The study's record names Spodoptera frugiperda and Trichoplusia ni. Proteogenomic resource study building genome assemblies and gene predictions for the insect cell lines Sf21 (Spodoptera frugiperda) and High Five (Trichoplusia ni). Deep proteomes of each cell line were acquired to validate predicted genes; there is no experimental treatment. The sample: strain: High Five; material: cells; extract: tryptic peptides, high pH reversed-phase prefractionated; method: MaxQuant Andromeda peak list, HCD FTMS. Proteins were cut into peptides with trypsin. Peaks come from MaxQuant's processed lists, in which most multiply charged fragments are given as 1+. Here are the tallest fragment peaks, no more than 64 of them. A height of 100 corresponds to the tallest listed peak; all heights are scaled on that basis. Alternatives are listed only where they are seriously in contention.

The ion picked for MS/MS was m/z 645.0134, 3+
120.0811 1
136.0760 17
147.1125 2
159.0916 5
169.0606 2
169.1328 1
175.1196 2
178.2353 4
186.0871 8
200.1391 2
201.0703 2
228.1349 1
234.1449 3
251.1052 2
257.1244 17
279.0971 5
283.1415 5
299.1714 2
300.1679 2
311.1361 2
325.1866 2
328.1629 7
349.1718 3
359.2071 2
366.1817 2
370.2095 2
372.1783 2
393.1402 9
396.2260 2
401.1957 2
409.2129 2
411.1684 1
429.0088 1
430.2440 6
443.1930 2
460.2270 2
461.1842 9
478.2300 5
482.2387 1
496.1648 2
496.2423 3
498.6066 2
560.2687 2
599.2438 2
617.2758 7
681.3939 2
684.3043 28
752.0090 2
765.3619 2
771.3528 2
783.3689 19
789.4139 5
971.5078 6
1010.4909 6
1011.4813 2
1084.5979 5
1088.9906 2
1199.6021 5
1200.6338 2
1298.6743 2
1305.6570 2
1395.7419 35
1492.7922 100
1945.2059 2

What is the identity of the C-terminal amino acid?
R, that is, arginine.

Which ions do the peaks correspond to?
y1 +R = 175.1196, y3 +PS = 359.2071, y4 +A = 430.2440, y8 = 971.5078, y9 +L = 1084.5979, y10 +D = 1199.6021, y11 +V = 1298.6743, y12 +P = 1395.7419, y13 +P = 1492.7922, b2 +AN = 186.0871, b3 +A = 257.1244, b4 +A = 328.1629, b2-17 = 169.0606, b4-17 = 311.1361, a4 = 300.1679, int(NAAL) = 370.2095, imm. Y = 136.0760

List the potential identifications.
- ANAALPPVDLYQHLAPSR, 0.99

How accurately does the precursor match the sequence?
Since the calculated m/z is 645.0145, the error works out to -1.7 ppm.

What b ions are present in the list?
b2, b3 and b4.

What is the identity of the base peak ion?
m/z 1492.7922 is identified as y13, representing the last 13 residues (PPVDLYQHLAPSR), charge 1+.